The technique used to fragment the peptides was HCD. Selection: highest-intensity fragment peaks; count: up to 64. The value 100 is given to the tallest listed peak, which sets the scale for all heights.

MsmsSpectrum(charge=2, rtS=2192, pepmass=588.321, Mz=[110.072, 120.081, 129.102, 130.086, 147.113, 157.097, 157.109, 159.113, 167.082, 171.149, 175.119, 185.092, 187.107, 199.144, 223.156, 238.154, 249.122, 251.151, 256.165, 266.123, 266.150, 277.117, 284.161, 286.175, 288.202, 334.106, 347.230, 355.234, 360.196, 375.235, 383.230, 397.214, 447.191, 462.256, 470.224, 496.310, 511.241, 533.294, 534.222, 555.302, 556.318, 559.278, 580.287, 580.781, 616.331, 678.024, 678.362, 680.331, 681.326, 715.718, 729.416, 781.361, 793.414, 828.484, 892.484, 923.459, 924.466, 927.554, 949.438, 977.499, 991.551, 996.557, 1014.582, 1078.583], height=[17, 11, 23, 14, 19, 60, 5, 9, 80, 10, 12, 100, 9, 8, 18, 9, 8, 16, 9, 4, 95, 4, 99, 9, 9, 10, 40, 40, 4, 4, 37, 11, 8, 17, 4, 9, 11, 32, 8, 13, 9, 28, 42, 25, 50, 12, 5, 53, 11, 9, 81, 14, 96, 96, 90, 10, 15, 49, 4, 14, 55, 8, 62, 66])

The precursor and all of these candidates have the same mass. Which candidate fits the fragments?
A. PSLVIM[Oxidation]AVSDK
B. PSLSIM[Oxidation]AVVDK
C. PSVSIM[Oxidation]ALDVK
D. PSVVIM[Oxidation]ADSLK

Answer: D (PSVVIM[Oxidation]ADSLK). Matching b and y ions: 4 for A, 5 for B, 6 for C and 14 for D.

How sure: very strong
Assignments:
y1-H2O: 129.102
y1-NH3: 130.086
y1: 147.113
a2: 157.097
internal SV-CO: 159.113
b2-H2O: 167.082
internal VV-CO: 171.149
b2: 185.092
internal SV: 187.107
internal VV: 199.144
a3: 256.165
b3-H2O: 266.150
b3: 284.161
internal SVV: 286.175
internal M[Oxidation]AD: 334.106
y3: 347.230
a4: 355.234
internal VIM[Oxidation]: 360.196
b4: 383.230
y7 2+: 397.214
internal IM[Oxidation]AD: 447.191
y4: 462.256
b5: 496.310
y5: 533.294
y6-CH4SO: 616.331
y6: 680.331
y7-CH4SO: 729.416
y7: 793.414
y8-CH4SO: 828.484
y8: 892.484
y9-CH4SO: 927.554
y9: 991.551
y10-CH4SO: 1014.582
y10: 1078.583